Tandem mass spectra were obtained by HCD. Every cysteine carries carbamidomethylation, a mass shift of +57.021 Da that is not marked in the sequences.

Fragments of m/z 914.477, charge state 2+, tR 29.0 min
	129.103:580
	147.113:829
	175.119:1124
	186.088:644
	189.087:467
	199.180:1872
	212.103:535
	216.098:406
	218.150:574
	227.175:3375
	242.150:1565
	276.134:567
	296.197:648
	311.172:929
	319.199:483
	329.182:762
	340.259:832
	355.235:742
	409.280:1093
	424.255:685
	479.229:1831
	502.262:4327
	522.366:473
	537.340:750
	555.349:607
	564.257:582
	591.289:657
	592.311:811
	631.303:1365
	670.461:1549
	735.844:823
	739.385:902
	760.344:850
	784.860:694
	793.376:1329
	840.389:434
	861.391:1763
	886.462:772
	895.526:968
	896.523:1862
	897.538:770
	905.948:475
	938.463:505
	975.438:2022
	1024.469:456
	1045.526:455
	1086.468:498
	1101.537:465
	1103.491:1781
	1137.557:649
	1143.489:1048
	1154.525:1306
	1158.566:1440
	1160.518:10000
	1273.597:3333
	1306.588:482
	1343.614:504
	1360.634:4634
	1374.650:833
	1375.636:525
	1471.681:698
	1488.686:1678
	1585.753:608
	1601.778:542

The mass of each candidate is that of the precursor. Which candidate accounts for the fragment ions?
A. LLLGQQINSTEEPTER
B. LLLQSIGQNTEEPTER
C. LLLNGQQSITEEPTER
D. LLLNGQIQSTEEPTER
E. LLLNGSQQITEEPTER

Final answer: B, LLLQSIGQNTEEPTER. How many b and y ions does each candidate match? 9 for A, 15 for B, 10 for C, 10 for D and 10 for E.

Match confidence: 0.99
Assignments:
| m/z | ion |
|---|---|
| 175.119 | y1 |
| 502.262 | y4 |
| 631.303 | y5 |
| 760.344 | y6 |
| 861.391 | y7 |
| 975.438 | y8 |
| 1103.491 | y9 |
| 1160.518 | y10 |
| 1273.597 | y11 |
| 1360.634 | y12 |
| 1488.686 | y13 |
| 1601.778 | y14 |
| 227.175 | b2 |
| 340.259 | b3 |
| 555.349 | b5 |
| 1086.468 | y9-NH3 |
| 1143.489 | y10-NH3 |
| 1343.614 | y12-NH3 |
| 735.844 | y13-H2O++ |
| 537.340 | b5-H2O |
| 199.180 | a2 |
| 186.088 | int GQ |
| 216.098 | int QS |
| 242.150 | int LQ |
| 311.172 | int LQS-H2O |
| 329.182 | int LQS |
| 355.235 | int LLQ |